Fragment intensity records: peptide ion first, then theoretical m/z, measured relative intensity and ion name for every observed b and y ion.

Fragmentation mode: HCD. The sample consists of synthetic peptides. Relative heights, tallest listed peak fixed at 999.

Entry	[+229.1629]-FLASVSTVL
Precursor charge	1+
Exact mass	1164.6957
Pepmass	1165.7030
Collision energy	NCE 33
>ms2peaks
231.170|20 (y2),
377.239|500 (b1),
490.323|579 (b2),
561.360|739 (b3),
648.392|999 (b4),
747.460|539 (b5),
834.492|519 (b6),
935.540|340 (b7),
1034.608|300 (b8)

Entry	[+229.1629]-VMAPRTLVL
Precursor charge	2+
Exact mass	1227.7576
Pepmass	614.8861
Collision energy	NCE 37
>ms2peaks
132.102|80 (y1),
231.170|290 (y2),
329.239|729 (b1),
392.739|470 (b5²⁺),
443.263|260 (b6²⁺),
460.279|440 (b2),
499.805|410 (b7²⁺),
531.316|999 (b3),
549.339|619 (b8²⁺),
601.403|50 (y5),
628.369|40 (b4),
698.456|270 (y6),
769.493|250 (y7),
900.534|829 (y8)

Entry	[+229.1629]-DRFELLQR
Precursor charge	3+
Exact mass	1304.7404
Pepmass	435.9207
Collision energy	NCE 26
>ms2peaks
175.119|589 (y1),
208.634|30 (y3²⁺),
251.153|450 (b2²⁺),
265.176|60 (y4²⁺),
303.178|220 (y2),
324.687|40 (b3²⁺),
345.197|190 (b1),
389.208|649 (b4²⁺),
416.262|579 (y3),
445.750|320 (b5²⁺),
481.283|400 (y7²⁺),
502.292|849 (b6²⁺),
529.346|669 (y4),
566.322|999 (b7²⁺),
658.388|190 (y5),
805.457|210 (y6),
1003.577|80 (b6)

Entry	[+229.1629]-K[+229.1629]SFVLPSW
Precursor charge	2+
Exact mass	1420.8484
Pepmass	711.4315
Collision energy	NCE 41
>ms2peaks
205.097|180 (y1),
292.129|444 (y2),
389.182|263 (y3),
460.802|999 (b4²⁺),
502.266|28 (y4),
517.344|347 (b5²⁺),
565.871|14 (b6²⁺),
587.428|250 (b1),
609.387|14 (b7²⁺),
674.460|263 (b2),
821.529|666 (b3),
920.597|513 (b4),
1033.681|153 (b5)